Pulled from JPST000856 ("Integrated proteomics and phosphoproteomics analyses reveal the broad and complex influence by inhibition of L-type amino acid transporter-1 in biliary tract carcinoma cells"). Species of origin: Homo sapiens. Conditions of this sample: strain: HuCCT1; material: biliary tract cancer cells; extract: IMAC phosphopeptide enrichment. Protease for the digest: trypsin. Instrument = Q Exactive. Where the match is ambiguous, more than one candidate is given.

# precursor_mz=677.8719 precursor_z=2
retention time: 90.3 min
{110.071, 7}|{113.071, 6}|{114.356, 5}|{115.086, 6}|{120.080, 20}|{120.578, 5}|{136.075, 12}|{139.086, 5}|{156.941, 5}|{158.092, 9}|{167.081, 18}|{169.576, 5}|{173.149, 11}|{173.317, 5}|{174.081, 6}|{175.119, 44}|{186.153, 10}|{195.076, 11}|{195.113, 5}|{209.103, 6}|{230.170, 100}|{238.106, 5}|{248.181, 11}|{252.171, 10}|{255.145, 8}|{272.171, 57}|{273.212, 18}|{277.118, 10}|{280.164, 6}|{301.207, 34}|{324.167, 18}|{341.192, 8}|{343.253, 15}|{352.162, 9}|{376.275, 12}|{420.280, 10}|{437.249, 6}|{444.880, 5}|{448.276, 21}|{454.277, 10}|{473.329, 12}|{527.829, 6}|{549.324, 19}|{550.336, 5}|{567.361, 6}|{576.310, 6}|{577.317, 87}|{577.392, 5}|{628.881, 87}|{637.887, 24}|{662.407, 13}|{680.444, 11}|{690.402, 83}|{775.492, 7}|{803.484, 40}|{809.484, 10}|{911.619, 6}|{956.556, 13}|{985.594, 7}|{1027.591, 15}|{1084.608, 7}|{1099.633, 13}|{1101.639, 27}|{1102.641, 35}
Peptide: (+229.16)-AFELILS(+79.97)PR
Match confidence: 99%
Theoretical neutral mass: 1353.7260 Da
Matched intensity: 67%
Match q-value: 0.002
Protein match: Stathmin (STMN1, P16949)
Residues: 19-27
Neutral mass: 1353.729 Da
Specificity: one end was not made by the enzyme
Annotation:
* 120.080 = imm F
* 158.092 = y1-NH3
* 175.119 = y1
* 230.170 = intact tag
* 255.145 = y2-NH3
* 272.171 = y2
* 273.212 = a1
* 277.118 = int(FE)
* 301.207 = b1
* 324.167 = y5-H2O^2+
* 341.192 = y3-H3PO4
* 420.280 = a2
* 448.276 = b2
* 454.277 = y4-H3PO4
* 549.324 = a3
* 567.361 = y5-H3PO4
* 577.317 = b3
* 628.881 = prec-H3PO4^2+
* 662.407 = a4
* 680.444 = y6-H3PO4
* 690.402 = b4
* 775.492 = a5
* 803.484 = b5
* 809.484 = y7-H3PO4
* 956.556 = y8-H3PO4
* 985.594 = b7-H3PO4